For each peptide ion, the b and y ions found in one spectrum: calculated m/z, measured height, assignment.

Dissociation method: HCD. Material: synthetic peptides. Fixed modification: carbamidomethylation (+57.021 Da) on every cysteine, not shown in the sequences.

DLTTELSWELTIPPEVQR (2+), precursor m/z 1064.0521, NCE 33
175.119 12 y1
229.118 4 b2
330.166 3 b3
402.246 6 y3
560.256 3 b5
628.341 2 y5
673.340 3 b6
725.394 100 y6
760.372 2 b7
838.478 7 y7
939.526 8 y8
1052.610 7 y9
1075.494 2 b9
1181.652 8 y10
1367.732 6 y11
1454.764 6 y12
1567.848 3 y13

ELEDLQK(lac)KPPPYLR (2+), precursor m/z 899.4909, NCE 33
175.119 9 y1
243.134 5 b2
288.203 2 y2
372.177 2 b3
451.266 1 y3
487.203 8 b4
548.319 4 y4
600.288 5 b5
645.372 12 y5
656.393 3 y10++
713.906 2 y11++
728.346 6 b6
742.425 100 y6
778.428 2 y12++
834.970 2 y13++
870.520 20 y7
928.462 3 b7
1056.557 1 b8
1070.636 18 y8
1153.610 2 b9
1198.694 10 y9
1311.778 3 y10
1426.805 3 y11
1555.848 1 y12

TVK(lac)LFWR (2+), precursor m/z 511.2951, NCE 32
175.119 21 y1
201.123 24 b2
311.179 1 y4++
361.198 15 y2
401.239 12 b3
411.237 13 y5++
460.771 3 y6++
508.267 29 y3
514.324 1 b4
621.351 49 y4
821.467 100 y5
847.471 1 b6
920.535 3 y6